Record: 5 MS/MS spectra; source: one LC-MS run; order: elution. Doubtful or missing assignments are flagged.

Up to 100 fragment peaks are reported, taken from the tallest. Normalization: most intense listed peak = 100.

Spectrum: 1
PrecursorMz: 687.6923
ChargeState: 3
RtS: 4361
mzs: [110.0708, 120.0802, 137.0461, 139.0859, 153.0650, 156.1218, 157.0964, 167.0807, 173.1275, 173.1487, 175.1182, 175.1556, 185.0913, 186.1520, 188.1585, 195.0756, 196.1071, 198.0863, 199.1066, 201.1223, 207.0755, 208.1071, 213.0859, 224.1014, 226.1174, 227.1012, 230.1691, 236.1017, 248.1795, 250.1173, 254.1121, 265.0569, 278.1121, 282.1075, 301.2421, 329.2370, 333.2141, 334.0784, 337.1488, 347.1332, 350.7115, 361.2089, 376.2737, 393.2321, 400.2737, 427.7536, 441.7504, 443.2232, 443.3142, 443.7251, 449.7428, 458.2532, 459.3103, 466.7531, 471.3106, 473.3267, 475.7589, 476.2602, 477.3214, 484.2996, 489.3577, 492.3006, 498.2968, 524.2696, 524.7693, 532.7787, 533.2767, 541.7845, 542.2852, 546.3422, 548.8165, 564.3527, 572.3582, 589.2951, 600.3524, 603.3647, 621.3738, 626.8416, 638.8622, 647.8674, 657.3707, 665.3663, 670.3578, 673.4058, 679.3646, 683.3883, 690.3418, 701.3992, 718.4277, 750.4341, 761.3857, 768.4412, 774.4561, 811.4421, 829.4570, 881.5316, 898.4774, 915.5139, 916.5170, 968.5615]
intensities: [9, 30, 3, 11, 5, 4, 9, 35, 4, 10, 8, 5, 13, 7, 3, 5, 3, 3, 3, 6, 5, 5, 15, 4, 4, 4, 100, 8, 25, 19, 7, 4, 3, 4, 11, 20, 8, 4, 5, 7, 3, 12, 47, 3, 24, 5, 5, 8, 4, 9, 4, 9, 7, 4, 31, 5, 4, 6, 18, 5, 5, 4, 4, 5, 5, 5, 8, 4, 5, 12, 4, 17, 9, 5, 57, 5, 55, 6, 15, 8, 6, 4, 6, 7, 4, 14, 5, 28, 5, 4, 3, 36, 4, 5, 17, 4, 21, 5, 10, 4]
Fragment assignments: 376.2737: y1 +K(+229.16), 477.3214: y2 +T, 564.3527: y3 +S, 621.3738: y4 +G, 768.4412: y5 +F, 881.5316: y6 +L, 968.5615: y7 +S, 329.2370: b1 +(+229.16)-V, 400.2737: b2 +A, 471.3106: b3 +A, 600.3524: b4 +E, 701.3992: b5 +T, 829.4570: b6 +Q, 459.3103: y2-H2O, 546.3422: y3-H2O, 603.3647: y4-H2O, 750.4341: y5-H2O, 683.3883: b5-H2O, 811.4421: b6-H2O, 898.4774: b7-H3PO4, 301.2421: a1, 443.3142: a3, 572.3582: a4, 673.4058: a5, 157.0964: internal-PS-CO, 167.0807: internal-PS-H2O, 173.1275: internal-SL-CO, 185.0913: internal-PS, 201.1223: internal-SL, 265.0569: internal-S(+79.97)P, 589.2951: internal-PSLFGS, 120.0802: Imm-F, 230.1691: tag ion
Candidates: {"(+229.16)-VAAETQS(+79.97)PSLFGSTK(+229.16)": 0.99}
Calculated mass: 2060.0597 Da | Explained intensity: 61%

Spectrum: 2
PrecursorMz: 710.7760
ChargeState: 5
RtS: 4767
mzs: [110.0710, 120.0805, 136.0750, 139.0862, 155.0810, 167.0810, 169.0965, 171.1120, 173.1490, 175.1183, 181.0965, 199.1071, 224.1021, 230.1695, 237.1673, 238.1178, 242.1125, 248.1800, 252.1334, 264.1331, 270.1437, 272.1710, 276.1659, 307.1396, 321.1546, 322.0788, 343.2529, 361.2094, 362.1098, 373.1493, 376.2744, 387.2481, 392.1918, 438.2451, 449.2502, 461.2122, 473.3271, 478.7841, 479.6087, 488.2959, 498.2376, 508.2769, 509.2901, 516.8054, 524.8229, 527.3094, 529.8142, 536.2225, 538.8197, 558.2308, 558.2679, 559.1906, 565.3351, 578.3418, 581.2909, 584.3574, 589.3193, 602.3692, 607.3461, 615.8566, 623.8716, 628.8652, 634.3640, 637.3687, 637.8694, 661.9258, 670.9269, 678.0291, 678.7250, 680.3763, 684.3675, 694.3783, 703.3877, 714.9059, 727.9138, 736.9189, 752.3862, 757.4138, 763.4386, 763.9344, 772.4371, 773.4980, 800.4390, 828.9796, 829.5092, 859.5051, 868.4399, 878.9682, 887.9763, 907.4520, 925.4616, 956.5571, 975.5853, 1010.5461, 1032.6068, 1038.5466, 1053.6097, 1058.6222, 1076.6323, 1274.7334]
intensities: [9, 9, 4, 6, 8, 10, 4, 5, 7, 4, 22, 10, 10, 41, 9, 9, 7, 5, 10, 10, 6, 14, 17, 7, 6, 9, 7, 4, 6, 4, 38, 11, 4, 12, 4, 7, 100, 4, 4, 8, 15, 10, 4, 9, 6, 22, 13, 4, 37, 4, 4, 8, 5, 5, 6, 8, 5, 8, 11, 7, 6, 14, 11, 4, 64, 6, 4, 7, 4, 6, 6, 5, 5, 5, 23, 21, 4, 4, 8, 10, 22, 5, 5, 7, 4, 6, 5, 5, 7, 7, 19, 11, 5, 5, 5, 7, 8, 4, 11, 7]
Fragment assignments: 376.2744: y1 +K(+229.16), 473.3271: y2 +P, 237.1673: y2²⁺, 602.3692: y3 +E, 859.5051: y6 +GSL, 956.5571: y7 +P, 478.7841: y7²⁺, 1053.6097: y8 +P, 527.3094: y8²⁺, 387.2481: b3²⁺ +(+229.16)-K(+229.16)AD, 975.5853: b5 +TT, 488.2959: b5²⁺, 1076.6323: b6 +T, 538.8197: b6²⁺, 1274.7334: b8 +PT, 637.8694: b8²⁺, 736.9189: b10²⁺ +PT, 772.4371: b11²⁺ +A, 828.9796: b12²⁺ +I, 584.3574: y3-H2O, 1058.6222: b6-H2O, 529.8142: b6-H2O²⁺, 578.3418: b7-H2O²⁺, 628.8652: b8-H2O²⁺, 727.9138: b10-H2O²⁺, 763.4386: b11-H2O²⁺, 155.0810: internal-PG, 169.0965: internal-AP, 171.1120: internal-TP-CO, 181.0965: internal-TP-H2O, 199.1071: internal-TP, 224.1021: internal-PGS-H2O, 242.1125: internal-PGS, 252.1334: internal-PPG, 270.1437: internal-PTA, 322.0788: internal-PGS(+79.97), 362.1098: internal-S(+79.97)PP, 581.2909: internal-PPGSLE, 230.1695: tag ion, 763.9344: b11-H2O²⁺ isotope
Candidates: {"(+229.16)-K(+229.16)ADTTTPTPTAILAPGS(+79.97)PAS(+79.97)PPGSLEPK(+229.16)": 0.98}
Calculated mass: 3548.8389 Da | Explained intensity: 61% | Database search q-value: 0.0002

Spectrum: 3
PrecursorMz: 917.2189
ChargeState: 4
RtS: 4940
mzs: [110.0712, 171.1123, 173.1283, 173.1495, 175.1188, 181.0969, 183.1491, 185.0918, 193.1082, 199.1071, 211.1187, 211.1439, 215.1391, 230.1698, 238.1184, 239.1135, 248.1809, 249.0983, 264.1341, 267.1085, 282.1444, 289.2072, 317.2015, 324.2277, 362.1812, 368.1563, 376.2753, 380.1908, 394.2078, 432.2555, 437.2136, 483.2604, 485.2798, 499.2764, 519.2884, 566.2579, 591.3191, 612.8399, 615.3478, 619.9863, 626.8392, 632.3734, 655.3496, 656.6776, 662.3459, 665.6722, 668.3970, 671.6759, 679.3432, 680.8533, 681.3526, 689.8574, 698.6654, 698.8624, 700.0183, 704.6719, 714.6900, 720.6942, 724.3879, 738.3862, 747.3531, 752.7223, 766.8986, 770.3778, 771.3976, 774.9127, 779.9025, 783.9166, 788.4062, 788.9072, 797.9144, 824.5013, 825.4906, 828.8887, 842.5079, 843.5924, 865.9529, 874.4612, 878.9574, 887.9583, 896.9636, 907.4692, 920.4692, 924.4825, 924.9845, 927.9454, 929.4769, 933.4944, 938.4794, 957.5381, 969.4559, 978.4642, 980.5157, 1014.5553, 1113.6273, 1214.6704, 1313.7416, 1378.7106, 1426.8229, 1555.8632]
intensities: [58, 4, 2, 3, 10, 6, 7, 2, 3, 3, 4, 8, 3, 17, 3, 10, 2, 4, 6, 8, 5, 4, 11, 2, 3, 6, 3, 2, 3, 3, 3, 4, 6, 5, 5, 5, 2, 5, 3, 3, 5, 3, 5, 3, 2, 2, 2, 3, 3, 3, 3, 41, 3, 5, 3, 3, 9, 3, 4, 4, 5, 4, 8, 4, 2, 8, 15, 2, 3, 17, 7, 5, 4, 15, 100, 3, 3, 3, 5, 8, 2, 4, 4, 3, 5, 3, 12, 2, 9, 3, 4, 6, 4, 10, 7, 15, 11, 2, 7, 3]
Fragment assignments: 175.1188: y1 +R, 432.2555: y4 +SGL, 519.2884: y5 +S, 632.3734: y6 +L, 842.5079: y8 +PL, 957.5381: y9 +D, 1014.5553: y10 +G, 1113.6273: y11 +V, 1214.6704: y12 +T, 1313.7416: y13 +V, 1426.8229: y14 +I, 1555.8632: y15 +E, 317.2015: b1 +(+229.16)-S, 394.2078: b5²⁺, 499.2764: b7²⁺ +PL, 591.3191: b9²⁺ +PS, 626.8392: b10²⁺ +A, 655.3496: b11²⁺ +G, 747.3531: b19³⁺, 615.3478: y6-NH3, 824.5013: y8-H2O, 825.4906: y8-NH3, 770.3778: b5-NH3, 980.5157: b7-NH3, 1378.7106: b12-H3PO4, 689.8574: b12-H3PO4²⁺, 738.3862: b13-H3PO4²⁺, 788.9072: b14-H3PO4²⁺, 828.8887: b14-H2O²⁺, 887.9583: b16-H3PO4²⁺, 927.9454: b16-H2O²⁺, 938.4794: b17-H3PO4²⁺, 978.4642: b17-H2O²⁺, 289.2072: a1, 171.1123: internal-GL, 181.0969: internal-PT-H2O, 183.1491: internal-PL-CO, 185.0918: internal-PS, 199.1071: internal-PT, 211.1187: internal-TH-CO, 211.1439: internal-PL, 239.1135: internal-TH, 249.0983: internal-HE-H2O, 267.1085: internal-HE, 324.2277: internal-PLL, 362.1812: internal-HEI-H2O, 368.1563: internal-THE, 380.1908: internal-HEI, 437.2136: internal-PTTH, 566.2579: internal-PTTHE, 679.3432: internal-PTTHEI, 681.3526: internal-PGC(+57.02)RPL, 110.0712: Imm-H, 230.1698: tag ion
Candidates: {"(+229.16)-SPGC(+57.02)RPLPSAGS(+79.97)PTPTTHEIVTVGDPLLSSGLR": 0.80, "(+229.16)-SPGC(+57.02)RPLPSAGSPT(+79.97)PTTHEIVTVGDPLLSSGLR": 0.15}
The peaks do not settle the modification site.

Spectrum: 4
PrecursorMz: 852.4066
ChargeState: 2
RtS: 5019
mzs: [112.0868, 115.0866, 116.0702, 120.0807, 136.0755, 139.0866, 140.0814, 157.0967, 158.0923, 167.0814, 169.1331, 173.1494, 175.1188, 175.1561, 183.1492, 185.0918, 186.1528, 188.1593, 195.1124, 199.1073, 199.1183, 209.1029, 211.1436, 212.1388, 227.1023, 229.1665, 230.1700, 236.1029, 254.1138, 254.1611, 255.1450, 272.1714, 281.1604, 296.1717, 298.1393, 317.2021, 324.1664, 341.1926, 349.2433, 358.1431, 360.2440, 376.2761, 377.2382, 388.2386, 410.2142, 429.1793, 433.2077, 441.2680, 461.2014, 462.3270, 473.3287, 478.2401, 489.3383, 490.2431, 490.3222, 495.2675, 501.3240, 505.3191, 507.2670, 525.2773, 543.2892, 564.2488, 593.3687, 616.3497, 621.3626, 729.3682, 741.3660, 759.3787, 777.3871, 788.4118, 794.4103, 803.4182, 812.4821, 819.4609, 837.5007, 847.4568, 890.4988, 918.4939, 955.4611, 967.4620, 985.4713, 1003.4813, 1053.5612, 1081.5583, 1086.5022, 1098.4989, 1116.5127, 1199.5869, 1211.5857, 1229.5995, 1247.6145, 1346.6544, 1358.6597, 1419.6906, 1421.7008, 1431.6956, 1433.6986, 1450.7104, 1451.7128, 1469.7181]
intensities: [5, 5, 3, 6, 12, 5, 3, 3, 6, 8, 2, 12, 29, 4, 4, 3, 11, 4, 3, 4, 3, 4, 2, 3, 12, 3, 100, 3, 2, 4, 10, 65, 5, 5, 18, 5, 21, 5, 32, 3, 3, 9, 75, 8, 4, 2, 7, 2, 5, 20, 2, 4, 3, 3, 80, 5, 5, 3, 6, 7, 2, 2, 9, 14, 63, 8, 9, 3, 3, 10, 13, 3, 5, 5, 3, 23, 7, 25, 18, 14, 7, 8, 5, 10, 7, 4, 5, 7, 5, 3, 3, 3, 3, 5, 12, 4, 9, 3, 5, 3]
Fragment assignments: 175.1188: y1 +R, 272.1714: y2 +P, 429.1793: y7²⁺, 377.2382: b1 +(+229.16)-F, 490.3222: b2 +L, 621.3626: b3 +M, 847.4568: b5 +PE, 918.4939: b6 +A, 1081.5583: b7 +Y, 158.0923: y1-NH3, 254.1611: y2-H2O, 255.1450: y2-NH3, 341.1926: y3-H3PO4, 525.2773: y5-H3PO4, 759.3787: y7-H3PO4, 985.4713: y9-H3PO4, 1116.5127: y10-H3PO4, 1229.5995: y11-H3PO4, 349.2433: a1, 462.3270: a2, 593.3687: a3, 819.4609: a5, 890.4988: a6, 1053.5612: a7, 803.4182: parent-H3PO4²⁺, 157.0967: internal-PS-CO, 167.0814: internal-PS-H2O, 185.0918: internal-PS, 199.1073: internal-PE-CO, 227.1023: internal-PE, 298.1393: internal-PEA, 358.1431: internal-MPE, 461.2014: internal-PEAY, 112.0868: Imm-R-NH3, 120.0807: Imm-F, 136.0755: Imm-Y, 230.1700: tag ion
Candidates: {"(+229.16)-FLMPEAYPSS(+79.97)PR": 0.98}
Calculated mass: 1702.7993 Da | Explained intensity: 65%

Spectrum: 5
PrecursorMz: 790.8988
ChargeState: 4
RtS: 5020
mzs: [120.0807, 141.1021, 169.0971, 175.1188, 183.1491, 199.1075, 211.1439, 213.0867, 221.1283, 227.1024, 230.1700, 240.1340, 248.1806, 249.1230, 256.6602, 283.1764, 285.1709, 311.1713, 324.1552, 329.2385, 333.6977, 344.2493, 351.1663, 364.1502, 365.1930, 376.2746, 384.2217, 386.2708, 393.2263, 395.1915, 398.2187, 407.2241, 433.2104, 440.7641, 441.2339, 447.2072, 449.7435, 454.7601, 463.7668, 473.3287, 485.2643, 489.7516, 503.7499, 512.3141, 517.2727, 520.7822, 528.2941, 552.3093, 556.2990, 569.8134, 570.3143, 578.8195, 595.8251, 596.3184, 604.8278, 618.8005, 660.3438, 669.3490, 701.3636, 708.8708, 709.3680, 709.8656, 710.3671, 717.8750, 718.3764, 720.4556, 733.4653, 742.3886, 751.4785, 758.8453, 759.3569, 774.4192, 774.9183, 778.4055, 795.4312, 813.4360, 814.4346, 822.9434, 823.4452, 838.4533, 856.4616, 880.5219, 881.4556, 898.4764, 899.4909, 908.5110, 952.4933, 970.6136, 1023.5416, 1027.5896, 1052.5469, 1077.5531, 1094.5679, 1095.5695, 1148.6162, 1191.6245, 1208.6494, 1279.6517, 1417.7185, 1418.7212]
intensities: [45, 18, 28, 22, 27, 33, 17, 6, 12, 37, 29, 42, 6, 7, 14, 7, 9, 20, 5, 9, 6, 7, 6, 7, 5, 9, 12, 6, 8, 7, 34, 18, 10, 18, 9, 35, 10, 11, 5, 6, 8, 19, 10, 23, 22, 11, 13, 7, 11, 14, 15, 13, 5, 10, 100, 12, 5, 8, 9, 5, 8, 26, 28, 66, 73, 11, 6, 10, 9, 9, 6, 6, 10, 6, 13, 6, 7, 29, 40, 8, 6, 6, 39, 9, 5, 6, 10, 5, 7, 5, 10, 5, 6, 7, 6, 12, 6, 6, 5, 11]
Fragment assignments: 175.1188: y1 +R, 517.2727: y5, 898.4764: y9, 449.7435: y9²⁺, 485.2643: y10²⁺ +A, 520.7822: y11²⁺ +A, 556.2990: y12²⁺ +A, 1208.6494: y13 +P, 604.8278: y13²⁺, 669.3490: y14²⁺ +E, 717.8750: y15²⁺ +P, 774.4192: y16²⁺ +L, 822.9434: y17²⁺ +P, 386.2708: b1 +(+229.16)-R, 447.2072: b6²⁺, 503.7499: b7²⁺ +I, 881.4556: y9-NH3, 441.2339: y9-NH3²⁺, 952.4933: y10-NH3, 1094.5679: y12-NH3, 1191.6245: y13-NH3, 595.8251: y13-H2O²⁺, 596.3184: y13-NH3²⁺, 660.3438: y14-H2O²⁺, 1417.7185: y15-NH3, 708.8708: y15-H2O²⁺, 709.3680: y15-NH3²⁺, 814.4346: y17-NH3²⁺, 512.3141: b3-H3PO4, 256.6602: b3-H3PO4²⁺, 285.1709: b4-H3PO4²⁺, 333.6977: b5-H3PO4²⁺, 795.4312: b6-H3PO4, 398.2187: b6-H3PO4²⁺, 908.5110: b7-H3PO4, 454.7601: b7-H3PO4²⁺, 528.2941: b8-H3PO4²⁺, 578.8195: b9-H3PO4²⁺, 618.8005: b9-H2O²⁺, 1418.7212: b11-H3PO4, 709.8656: b11-H3PO4²⁺, 141.1021: internal-PA-CO, 169.0971: internal-PA, 183.1491: internal-PL-CO, 199.1075: internal-PE-CO, 211.1439: internal-PL, 213.0867: internal-DP, 221.1283: internal-FT-CO, 227.1024: internal-PE, 240.1340: internal-PAA, 249.1230: internal-FT, 311.1713: internal-PAAA, 324.1552: internal-PEP, 364.1502: internal-TFD, 395.1915: internal-PEPA, 120.0807: Imm-F, 230.1700: tag ion, 710.3671: b11-H3PO4²⁺ isotope, 718.3764: y15²⁺ isotope, 774.9183: y16²⁺ isotope, 823.4452: y17²⁺ isotope, 1095.5695: y12-NH3 isotope
Candidates: {"(+229.16)-RGS(+79.97)GPEIFTFDPLPEPAAAPAGRPSASR": 0.99}
Calculated mass: 3159.5706 Da | Explained intensity: 78%

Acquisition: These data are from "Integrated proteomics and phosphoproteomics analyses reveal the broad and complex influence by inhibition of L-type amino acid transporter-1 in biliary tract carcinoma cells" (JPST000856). The sample is from Homo sapiens. The sample: strain: HuCCT1; material: biliary tract cancer cells; extract: IMAC phosphopeptide enrichment. Enzyme: trypsin. Data acquired on Q Exactive.